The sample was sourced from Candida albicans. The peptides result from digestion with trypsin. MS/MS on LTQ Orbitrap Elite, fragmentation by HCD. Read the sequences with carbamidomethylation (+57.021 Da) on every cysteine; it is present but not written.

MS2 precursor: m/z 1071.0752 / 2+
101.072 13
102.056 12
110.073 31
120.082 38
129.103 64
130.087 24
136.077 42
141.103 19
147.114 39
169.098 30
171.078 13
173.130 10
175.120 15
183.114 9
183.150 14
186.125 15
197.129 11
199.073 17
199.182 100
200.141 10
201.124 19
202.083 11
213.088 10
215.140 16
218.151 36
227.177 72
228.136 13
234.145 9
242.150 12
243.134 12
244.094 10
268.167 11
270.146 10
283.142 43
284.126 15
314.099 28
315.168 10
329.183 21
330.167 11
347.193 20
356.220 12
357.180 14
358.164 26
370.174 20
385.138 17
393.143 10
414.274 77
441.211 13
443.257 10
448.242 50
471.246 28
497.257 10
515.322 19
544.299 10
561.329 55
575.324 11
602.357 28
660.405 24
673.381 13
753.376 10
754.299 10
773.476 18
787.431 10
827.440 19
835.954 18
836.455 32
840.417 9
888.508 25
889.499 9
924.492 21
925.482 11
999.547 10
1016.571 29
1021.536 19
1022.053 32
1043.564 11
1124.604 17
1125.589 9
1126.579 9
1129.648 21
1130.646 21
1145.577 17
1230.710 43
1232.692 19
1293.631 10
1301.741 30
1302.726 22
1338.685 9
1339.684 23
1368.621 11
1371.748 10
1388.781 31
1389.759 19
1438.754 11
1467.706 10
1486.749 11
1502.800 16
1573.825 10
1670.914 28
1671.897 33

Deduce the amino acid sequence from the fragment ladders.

The precursor ion at m/z 1071.0752 carries charge 2+, so its neutral mass is 2140.136 Da.

The y ions, taken from the C-terminus, build up from water plus a proton (19.018):
y1 147.114: +128.096 = K
y2 218.151: +71.037 = A
y3 347.193: +129.042 = E
y4 448.242: +101.049 = T
y5 561.329: +113.087 = L/I
y6 660.405: +99.076 = V
y7 773.476: +113.071 = L/I
y8 888.508: +115.032 = D
y9 1016.571: +128.063 = Q
y10 1129.648: +113.077 = L/I
y11 1230.710: +101.062 = T
y12 1301.741: +71.031 = A
y13 1388.781: +87.040 = S
y(n) 1670.914: +282.133 = a gap of unknown composition
Last y -> MH+ (whole peptide): 470.23 = a gap of unknown composition

b series, N-terminal end first, starting from the mass of a proton (1.007):
b2 227.177: +226.170 = a gap consistent with L/I + L/I
b3 356.220: +129.043 = E
b4 471.246: +115.026 = D
b(n) 753.376: +282.130 = a gap of unknown composition
b(n) 840.417: +87.041 = S
b(n) 1125.589: +285.172 = a gap of unknown composition

Reading, N- to C-terminus: [226.170]ED[282.130]SATLQDLVLTEAK (unresolved stretches are given as masses). Read L as L or I.

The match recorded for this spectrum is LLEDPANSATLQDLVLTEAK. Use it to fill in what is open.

226.170: LL, 226.168 by calculation
282.130: PAN, 282.133 by calculation
Total: 2140.126 Da calculated, 2140.136 Da from the precursor.

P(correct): 99%
Marked peaks: y1+ (147.114), y2+ (218.151), y3+ (347.193), y4+ (448.242), y5+ (561.329), y6+ (660.405), y7+ (773.476), y8+ (888.508), y9+ (1016.571), y10+ (1129.648), y11+ (1230.710), y12+ (1301.741), y13+ (1388.781), y14+ (1502.800), y15+ (1573.825), y15++ (787.431), y16+ (1670.914), y16++ (835.954), b2+ (227.177), b3+ (356.220), b4+ (471.246), b7+ (753.376), b8+ (840.417), b11+ (1125.589), y1-H2O+ (129.103), y1-NH3+ (130.087), y2-H2O+ (200.141), y2-NH3+ (201.124), y3-H2O+ (329.183), y3-NH3+ (330.167), y5-NH3+ (544.299), y9-NH3+ (999.547), y13-NH3+ (1371.748), y16-NH3++ (827.440), a2+ (199.182), int(PA-CO) (141.103), int(PA) (169.098), int(TL-H2O) (197.129), int(NS) (202.083), int(DP) (213.088), int(TL) (215.140), int(LQ) (242.150), int(LE) (243.134), int(QD) (244.094), int(PAN) (283.142), int(DPA) (284.126), int(LQD) (357.180), int(LED) (358.164), int(PANS) (370.174), int(PANSA) (441.211), immonium Q (101.072), immonium E (102.056), y16++ 13C (836.455), y10+ 13C (1130.646)